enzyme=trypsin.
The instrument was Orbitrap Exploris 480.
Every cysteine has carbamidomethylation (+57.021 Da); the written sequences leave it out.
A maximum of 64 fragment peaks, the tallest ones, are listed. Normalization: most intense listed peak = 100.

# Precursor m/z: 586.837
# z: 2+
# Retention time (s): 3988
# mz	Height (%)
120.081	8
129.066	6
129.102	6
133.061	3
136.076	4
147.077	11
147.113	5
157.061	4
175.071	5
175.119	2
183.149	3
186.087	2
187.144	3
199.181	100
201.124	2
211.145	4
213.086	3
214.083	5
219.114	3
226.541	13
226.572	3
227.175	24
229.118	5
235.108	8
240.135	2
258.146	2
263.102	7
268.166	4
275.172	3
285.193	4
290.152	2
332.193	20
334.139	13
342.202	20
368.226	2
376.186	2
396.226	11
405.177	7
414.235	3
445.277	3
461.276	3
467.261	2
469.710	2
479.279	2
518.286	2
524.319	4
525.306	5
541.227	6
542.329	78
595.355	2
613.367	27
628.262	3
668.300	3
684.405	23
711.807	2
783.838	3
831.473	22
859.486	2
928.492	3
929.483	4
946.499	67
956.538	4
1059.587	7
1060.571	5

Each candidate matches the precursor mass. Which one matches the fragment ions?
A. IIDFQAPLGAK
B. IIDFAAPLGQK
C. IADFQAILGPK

The answer is IIDFAAPLGQK, option B. Totals of matched b and y ions: 8 for A, 12 for B and 2 for C.

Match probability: 0.99
Peaks accounted for: 199.181 a2, 542.329 y5, 946.499 y9, 613.367 y6, 227.175 b2, 684.405 y7, 831.473 y8, 332.193 y3, 342.202 b3, 334.139 int. DFA, 396.226 int. PLGQ, 120.081 imm F, 235.108 int. DF-CO, 1059.587 y10, 405.177 int. DFAA, 263.102 int. DF, 129.102 y1-H2O, 147.113 y1, 525.306 y5-NH3, 229.118 int. ID, 268.166 int. PLG, 211.145 int. PL, 183.149 int. PL-CO, 928.492 y9-H2O, 445.277 y4, 275.172 y2, 219.114 int. FA, 290.152 int. FAA, 258.146 y2-NH3, 201.124 int. ID-CO, 186.087 int. GQ, 240.135 int. AAP, 376.186 int. IDF